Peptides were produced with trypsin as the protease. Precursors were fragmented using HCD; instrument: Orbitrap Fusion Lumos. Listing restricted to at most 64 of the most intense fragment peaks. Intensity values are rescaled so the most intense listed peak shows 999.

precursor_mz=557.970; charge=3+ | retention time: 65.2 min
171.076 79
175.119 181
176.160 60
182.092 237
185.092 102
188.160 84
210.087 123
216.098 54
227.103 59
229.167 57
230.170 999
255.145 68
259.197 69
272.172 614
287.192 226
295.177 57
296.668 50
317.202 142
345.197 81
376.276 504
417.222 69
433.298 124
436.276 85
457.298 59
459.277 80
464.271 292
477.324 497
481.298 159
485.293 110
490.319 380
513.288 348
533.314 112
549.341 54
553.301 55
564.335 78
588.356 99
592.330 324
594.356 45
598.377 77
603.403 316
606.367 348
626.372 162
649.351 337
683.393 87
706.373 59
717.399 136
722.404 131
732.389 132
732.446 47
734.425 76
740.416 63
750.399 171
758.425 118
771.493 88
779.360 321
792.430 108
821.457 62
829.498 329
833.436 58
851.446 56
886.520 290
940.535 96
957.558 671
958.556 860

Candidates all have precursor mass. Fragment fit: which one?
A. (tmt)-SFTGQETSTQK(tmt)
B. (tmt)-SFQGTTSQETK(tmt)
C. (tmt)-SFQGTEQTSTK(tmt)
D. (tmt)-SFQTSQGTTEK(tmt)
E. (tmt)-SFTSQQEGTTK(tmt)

(B)
Matched b and y ions per candidate: 4 for A, 11 for B, 7 for C, 5 for D and 4 for E.

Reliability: 0.99
Explained peaks: 230.170 tag ion | 295.177 y3-NH3^2+ | 317.202 b1 | 376.276 y1 | 436.276 a2 | 464.271 b2 | 477.324 y2 | 564.335 a3 | 588.356 y3-H2O | 592.330 b3 | 606.367 y3 | 649.351 b4 | 717.399 y4-NH3 | 722.404 a5 | 732.389 b5-H2O | 734.425 y4 | 750.399 b5 | 821.457 y5 | 833.436 b6-H2O | 851.446 b6
Probable second peptide in the scan: (tmt)-GPELGGK(tmt) (2+), giving 433.298 y2 | 490.319 y3 | 513.288 b3 | 603.403 y4 | 626.372 b4 | 683.393 b5 | 732.446 y5 | 740.416 b6 | 829.498 y6